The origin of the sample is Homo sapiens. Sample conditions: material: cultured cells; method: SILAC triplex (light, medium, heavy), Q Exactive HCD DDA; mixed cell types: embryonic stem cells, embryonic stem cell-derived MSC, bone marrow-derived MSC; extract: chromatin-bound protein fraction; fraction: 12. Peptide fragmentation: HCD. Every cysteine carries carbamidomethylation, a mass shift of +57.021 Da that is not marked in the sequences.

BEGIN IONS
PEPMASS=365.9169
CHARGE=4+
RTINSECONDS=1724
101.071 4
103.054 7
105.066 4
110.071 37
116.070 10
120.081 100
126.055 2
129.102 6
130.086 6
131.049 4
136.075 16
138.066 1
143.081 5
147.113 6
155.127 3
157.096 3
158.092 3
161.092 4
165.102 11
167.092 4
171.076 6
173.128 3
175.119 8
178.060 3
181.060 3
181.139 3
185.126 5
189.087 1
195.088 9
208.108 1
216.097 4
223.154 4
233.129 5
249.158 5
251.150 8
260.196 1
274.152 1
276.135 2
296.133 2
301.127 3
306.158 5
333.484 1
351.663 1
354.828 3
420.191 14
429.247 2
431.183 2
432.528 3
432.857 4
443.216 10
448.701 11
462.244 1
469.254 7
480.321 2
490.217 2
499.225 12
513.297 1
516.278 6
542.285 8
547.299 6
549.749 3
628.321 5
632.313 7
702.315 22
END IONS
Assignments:
175.119: y1
306.158: y2
443.216: y3
542.285: y4
702.315: y5
351.663: y5++
420.191: y6++
448.701: y7++
499.225: y8++
549.749: y9++
276.135: b2
158.092: y1-NH3
490.217: y8-H2O++
161.092: int. ST-CO
167.092: int. GH-CO
171.076: int. ST-H2O
189.087: int. ST
195.088: int. GH
216.097: int. QS
296.133: int. TGH
101.071: immonium Q
110.071: immonium H
120.081: immonium F
Candidate peptides:
#1 FQSTTGHCVHMR [0.99]
PTMs: only the fixed ones
Precursor error: -4.4 ppm
Explained intensity: 60%
Order taken from the database: F1-Q2